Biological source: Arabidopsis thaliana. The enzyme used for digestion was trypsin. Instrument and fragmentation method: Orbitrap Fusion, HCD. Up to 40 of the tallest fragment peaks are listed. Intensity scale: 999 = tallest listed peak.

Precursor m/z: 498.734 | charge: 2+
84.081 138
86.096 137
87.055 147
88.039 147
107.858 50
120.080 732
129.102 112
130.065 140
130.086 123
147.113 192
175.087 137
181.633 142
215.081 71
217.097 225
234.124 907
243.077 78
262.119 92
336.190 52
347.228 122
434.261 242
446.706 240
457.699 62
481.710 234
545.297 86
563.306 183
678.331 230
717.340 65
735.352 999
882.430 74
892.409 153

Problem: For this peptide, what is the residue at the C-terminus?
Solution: Residue: lysine (K).

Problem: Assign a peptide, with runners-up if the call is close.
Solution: NFGDESSLK
Chance of being right: 99%

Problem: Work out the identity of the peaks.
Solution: 84.081 K-NH3 immonium, 86.096 L/I immonium, 87.055 a1, 88.039 D immonium, 120.080 F immonium, 129.102 y1-H2O, 130.086 y1-NH3, 147.113 y1, 234.124 a2, 262.119 b2, 347.228 y3, 434.261 y4, 545.297 y5-H2O, 563.306 y5, 678.331 y6, 717.340 y7-H2O, 735.352 y7, 882.430 y8

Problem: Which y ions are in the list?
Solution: y1, y3, y4, y5, y6, y7 and y8.